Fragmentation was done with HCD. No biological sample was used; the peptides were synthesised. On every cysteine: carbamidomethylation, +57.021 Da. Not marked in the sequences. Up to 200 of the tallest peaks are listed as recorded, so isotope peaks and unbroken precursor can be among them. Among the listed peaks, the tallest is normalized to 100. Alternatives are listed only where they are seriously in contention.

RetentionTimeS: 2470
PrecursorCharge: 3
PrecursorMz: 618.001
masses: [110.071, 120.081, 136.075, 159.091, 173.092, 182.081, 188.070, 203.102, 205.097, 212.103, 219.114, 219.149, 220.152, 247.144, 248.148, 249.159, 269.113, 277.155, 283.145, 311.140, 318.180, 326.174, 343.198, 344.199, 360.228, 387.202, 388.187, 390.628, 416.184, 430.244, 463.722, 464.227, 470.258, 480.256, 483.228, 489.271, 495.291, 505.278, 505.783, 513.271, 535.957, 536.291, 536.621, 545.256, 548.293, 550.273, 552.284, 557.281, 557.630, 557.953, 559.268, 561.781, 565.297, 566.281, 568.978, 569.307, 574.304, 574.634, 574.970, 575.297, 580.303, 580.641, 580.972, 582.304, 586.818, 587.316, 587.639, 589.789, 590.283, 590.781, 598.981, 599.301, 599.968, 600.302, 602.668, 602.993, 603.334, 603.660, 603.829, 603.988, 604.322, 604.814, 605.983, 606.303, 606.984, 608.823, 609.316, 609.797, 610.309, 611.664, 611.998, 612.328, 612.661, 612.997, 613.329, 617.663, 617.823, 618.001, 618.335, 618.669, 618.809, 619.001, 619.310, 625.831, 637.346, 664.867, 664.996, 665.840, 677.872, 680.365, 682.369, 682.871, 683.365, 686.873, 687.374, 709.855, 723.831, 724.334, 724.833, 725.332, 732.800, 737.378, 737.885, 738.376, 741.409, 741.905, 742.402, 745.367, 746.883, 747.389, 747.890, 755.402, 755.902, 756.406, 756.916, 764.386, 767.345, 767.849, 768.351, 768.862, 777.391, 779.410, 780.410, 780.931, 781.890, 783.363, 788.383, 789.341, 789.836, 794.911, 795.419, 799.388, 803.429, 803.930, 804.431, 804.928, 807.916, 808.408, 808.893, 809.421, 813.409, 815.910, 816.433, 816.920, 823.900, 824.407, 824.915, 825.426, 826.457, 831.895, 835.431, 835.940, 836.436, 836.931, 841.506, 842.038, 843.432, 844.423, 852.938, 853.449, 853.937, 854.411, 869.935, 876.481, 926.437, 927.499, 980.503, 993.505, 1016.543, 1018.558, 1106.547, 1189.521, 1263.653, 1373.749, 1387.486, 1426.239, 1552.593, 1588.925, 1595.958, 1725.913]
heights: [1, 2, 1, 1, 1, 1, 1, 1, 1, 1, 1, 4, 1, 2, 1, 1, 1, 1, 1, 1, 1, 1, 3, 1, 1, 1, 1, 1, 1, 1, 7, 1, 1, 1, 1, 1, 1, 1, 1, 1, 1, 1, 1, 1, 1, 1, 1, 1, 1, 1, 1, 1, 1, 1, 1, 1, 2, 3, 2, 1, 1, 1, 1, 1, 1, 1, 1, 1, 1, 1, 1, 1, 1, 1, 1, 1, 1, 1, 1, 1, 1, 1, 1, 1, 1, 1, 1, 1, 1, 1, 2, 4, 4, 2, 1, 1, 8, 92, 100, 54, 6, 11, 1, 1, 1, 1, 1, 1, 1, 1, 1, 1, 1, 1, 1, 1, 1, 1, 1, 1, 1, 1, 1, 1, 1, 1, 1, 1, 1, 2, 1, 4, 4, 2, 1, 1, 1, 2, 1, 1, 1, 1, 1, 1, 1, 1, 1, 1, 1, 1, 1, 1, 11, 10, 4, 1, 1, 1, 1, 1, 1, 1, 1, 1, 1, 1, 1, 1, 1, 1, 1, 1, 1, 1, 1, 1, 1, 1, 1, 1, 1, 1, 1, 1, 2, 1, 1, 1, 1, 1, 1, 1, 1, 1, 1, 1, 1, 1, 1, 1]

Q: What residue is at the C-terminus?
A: Leucine or isoleucine (L/I)

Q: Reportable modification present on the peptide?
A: No modification to report.

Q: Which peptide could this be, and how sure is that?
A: FVLENLRHYTVHPNL, 99%

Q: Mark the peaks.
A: 618.335: precursor^3+ M+1; 618.001: precursor^3+; 618.669: precursor^3+ M+2; 803.429: y13^2+; 619.001: precursor^3+ M+3; 803.930: y13^2+ M+1; 612.328: precursor-17^3+; 755.402: b12^2+; 804.431: y13^2+ M+2; 219.149: a2; 755.902: b12^2+ M+1; 612.661: precursor-17^3+ M+1; 343.198: y3; 247.144: b2; 756.406: b12^2+ M+2; 612.997: precursor-17^3+ M+2; 611.998: precursor-18^3+; 120.081: imm. F; 747.389: y12^2+ M+1; 746.883: y12^2+; 535.957: y13^3+; 804.928: y13^2+ M+3; 747.890: y12^2+ M+2; 536.291: y13^3+ M+1; 536.621: y13^3+ M+2; 613.329: precursor-17^3+ M+3; 682.369: y11^2+; 682.871: y11^2+ M+1; 505.278: b8^2+; 220.152: a2 M+1; 344.199: y3 M+1; 680.365: y6; 136.075: imm. Y; 586.818: b9^2+; 795.419: b13-18^2+ M+1; 794.911: b13-18^2+; 568.978: y14^3+; 737.885: y12-18^2+; 686.873: b11^2+; 360.228: b3; 587.316: b9^2+ M+1; 843.432: y7; 212.103: internal-PN; 248.148: b2 M+1; 738.376: y12-17^2+; 980.503: y8; 480.256: y4; 110.071: imm. H; 637.346: b10^2+; 326.174: y3-17; 687.374: b11^2+ M+1; 489.271: b4; 677.872: b11-18^2+; 470.258: internal-LENL; 505.783: b8^2+ M+1